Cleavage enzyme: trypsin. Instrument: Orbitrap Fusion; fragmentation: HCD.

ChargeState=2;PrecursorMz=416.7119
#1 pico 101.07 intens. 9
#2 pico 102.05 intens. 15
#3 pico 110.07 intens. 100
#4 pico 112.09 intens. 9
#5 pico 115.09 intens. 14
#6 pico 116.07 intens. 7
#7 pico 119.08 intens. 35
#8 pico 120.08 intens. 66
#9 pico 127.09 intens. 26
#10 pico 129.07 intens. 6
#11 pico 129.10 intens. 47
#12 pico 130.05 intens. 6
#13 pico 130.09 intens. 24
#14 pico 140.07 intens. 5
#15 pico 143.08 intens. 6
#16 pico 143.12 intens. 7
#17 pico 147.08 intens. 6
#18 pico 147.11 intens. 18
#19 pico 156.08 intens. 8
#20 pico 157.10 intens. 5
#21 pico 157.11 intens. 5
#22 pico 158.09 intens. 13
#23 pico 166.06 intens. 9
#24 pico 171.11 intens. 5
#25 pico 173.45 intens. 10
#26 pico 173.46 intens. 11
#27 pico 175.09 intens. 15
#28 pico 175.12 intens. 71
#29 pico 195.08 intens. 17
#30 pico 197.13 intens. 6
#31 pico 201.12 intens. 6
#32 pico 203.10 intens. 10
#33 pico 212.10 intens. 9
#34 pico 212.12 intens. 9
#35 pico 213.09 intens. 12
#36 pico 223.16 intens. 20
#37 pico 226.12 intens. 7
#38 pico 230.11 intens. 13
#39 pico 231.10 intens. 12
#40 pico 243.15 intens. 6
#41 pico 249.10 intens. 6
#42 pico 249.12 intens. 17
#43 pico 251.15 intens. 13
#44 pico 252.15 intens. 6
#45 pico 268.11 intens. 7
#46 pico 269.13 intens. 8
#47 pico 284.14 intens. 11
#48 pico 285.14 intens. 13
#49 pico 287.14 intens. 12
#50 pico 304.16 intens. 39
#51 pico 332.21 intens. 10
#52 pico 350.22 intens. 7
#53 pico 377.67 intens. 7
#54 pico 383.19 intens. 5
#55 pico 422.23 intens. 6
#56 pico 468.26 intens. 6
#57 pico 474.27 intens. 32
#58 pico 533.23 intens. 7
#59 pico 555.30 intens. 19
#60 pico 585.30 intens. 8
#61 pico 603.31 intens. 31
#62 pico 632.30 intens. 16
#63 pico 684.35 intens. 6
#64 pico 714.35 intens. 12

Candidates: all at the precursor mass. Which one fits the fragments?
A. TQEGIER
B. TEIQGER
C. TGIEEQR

TQEGIER, option A. How many b and y ions match? 5 for A, 3 for B and 1 for C.

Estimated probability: 95%
Assigned peaks: y1+ = 175.12, y2+ = 304.16, y4+ = 474.27, y5+ = 603.31, b2+ = 230.11, y1-H2O+ = 157.11, y1-NH3+ = 158.09, y2-NH3+ = 287.14, y5-H2O+ = 585.30, y6-NH3+ = 714.35, b2-H2O+ = 212.10, b2-NH3+ = 213.09, imm(Q) = 101.07, imm(E) = 102.05, imm(R-NH3) = 112.09